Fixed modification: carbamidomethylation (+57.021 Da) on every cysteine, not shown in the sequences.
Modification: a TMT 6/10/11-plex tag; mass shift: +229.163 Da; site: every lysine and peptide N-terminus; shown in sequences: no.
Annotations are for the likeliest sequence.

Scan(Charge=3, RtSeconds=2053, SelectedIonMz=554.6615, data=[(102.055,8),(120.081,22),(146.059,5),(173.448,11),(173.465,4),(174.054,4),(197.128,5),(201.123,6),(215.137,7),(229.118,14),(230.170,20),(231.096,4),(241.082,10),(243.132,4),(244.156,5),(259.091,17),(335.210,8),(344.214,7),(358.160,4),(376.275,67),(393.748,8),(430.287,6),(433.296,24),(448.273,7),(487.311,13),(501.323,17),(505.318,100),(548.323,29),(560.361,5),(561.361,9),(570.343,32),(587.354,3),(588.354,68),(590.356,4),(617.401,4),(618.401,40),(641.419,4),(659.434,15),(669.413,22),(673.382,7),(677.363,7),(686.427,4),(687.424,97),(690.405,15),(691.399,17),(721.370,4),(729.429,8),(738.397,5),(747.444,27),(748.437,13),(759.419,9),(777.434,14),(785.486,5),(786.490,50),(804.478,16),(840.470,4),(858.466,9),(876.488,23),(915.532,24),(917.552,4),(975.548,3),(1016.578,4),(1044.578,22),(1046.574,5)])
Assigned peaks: 376.28 [y1 +K] | 505.32 [y2 +E] | 618.40 [y3 +L] | 747.44 [y4 +E] | 876.49 [y5 +E] | 975.55 [y6 +V] | 430.29 [b2 +SL] | 501.32 [b3 +A] | 588.35 [b4 +S] | 687.42 [b5 +V] | 786.49 [b6 +V] | 915.53 [b7 +E] | 1044.58 [b8 +E] | 487.31 [y2-H2O] | 244.16 [y2-H2O(2+)] | 729.43 [y4-H2O] | 570.34 [b4-H2O] | 669.41 [b5-H2O] | 560.36 [a4] | 1016.58 [a8] | 201.12 [internal VE-CO] | 215.14 [internal EL-CO] | 229.12 [internal VE] | 231.10 [internal EE-CO] | 241.08 [internal EE-H2O] | 243.13 [internal EL] | 259.09 [internal EE] | 358.16 [internal VEE] | 102.06 [imm. E] | 230.17 [intact tag]
Candidates:
- SLASVVEELEK	99%
Modifications: only the fixed ones
Monoisotopic mass: 1660.9653 Da
Explained intensity: 70%
Bond coverage: 9 of 10
Looks chimeric with: FALESFWDGK, 3+, precursor 553.30. Ions: 433.30 [y2] | 448.27 [b2] | 548.32 [y3] | 561.36 [b3] | 690.41 [b4] | 777.43 [b5]

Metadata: Material from Arabidopsis thaliana was analysed. Conditions of this sample: material: seedling. Digested with trypsin. Acquisition: HCD on Q Exactive.